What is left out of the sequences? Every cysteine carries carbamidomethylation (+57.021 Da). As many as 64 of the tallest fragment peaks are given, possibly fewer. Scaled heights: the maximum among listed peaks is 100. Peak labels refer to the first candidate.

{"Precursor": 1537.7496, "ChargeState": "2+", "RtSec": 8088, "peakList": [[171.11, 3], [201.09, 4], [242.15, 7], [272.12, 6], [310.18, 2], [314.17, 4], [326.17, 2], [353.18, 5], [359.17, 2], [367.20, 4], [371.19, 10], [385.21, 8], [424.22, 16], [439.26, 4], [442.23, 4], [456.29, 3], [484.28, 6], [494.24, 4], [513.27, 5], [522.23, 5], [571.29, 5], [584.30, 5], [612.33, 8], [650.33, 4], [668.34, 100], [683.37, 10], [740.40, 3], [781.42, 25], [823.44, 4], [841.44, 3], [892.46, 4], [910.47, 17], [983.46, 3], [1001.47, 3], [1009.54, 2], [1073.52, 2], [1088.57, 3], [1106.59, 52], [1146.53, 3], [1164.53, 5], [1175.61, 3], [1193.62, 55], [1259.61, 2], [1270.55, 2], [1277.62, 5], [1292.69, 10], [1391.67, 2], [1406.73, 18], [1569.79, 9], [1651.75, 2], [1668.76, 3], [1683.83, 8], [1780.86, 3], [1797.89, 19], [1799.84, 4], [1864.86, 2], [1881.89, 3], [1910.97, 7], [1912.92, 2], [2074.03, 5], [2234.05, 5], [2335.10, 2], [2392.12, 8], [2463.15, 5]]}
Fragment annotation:
m/z 310.18: y2 +YK
m/z 367.20: y3 +G
m/z 424.22: y4 +G
m/z 571.29: y5 +F
m/z 668.34: y6 +P
m/z 781.42: y7 +L
m/z 910.47: y8 +E
m/z 1009.54: y9 +V
m/z 1106.59: y10 +P
m/z 1193.62: y11 +S
m/z 1292.69: y12 +V
m/z 1406.73: y13 +N
m/z 1569.79: y14 +Y
m/z 1683.83: y15 +N
m/z 1797.89: y16 +N
m/z 1910.97: y17 +I
m/z 2074.03: y18 +Y
m/z 2234.05: y19 +C
m/z 2335.10: y20 +T
m/z 2392.12: y21 +G
m/z 2463.15: y22 +A
m/z 171.11: b2 +VA
m/z 242.15: b3 +A
m/z 371.19: b4 +E
m/z 484.28: b5 +L
m/z 612.33: b6 +Q
m/z 683.37: b7 +A
m/z 740.40: b8 +G
m/z 841.44: b9 +T
m/z 1001.47: b10 +C
m/z 1164.53: b11 +Y
m/z 1277.62: b12 +I
m/z 1391.67: b13 +N
m/z 1668.76: b15 +NY
m/z 1881.89: b17 +NV
m/z 892.46: y8-18
m/z 1088.57: y10-18
m/z 1175.61: y11-18
m/z 1780.86: y16-17
m/z 353.18: b4-18
m/z 983.46: b10-18
m/z 1146.53: b11-18
m/z 1259.61: b12-18
m/z 1651.75: b15-17
m/z 1864.86: b17-17
m/z 201.09: int(AE)
m/z 272.12: int(AAE)
m/z 314.17: int(AEL)
m/z 326.17: int(PVE)
m/z 359.17: int(PFGG)
m/z 385.21: int(AAEL)
m/z 439.26: int(PVEL)
m/z 442.23: int(AELQ)
m/z 522.23: int(PFGGY)
Possible sequences:
  VAAELQAGTCYINNYNVSPVELPFGGYK | confident, 99%
Modified residues: only the fixed ones; Monoisotopic mass: 3073.4855 Da; Error: -0.3 ppm; Backbone bonds with an ion: 25 of 27; Protein: 4-trimethylaminobutyraldehyde dehydrogenase (Aldh9a1, Q9JLJ3); Protein positions: 434-461; Residues whose order the peaks leave open: V1-A2, Y27-K28

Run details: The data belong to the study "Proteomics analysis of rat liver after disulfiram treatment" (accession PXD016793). The sample was sourced from Rattus norvegicus. Recorded for this sample: strain: Sprague-Dawley; material: liver; treatment: disulfiram; dose: 100 mg/kg body weight; medium: standard diet; time: 12 weeks. Enzyme: trypsin. Instrument = Q Exactive; fragmentation = HCD.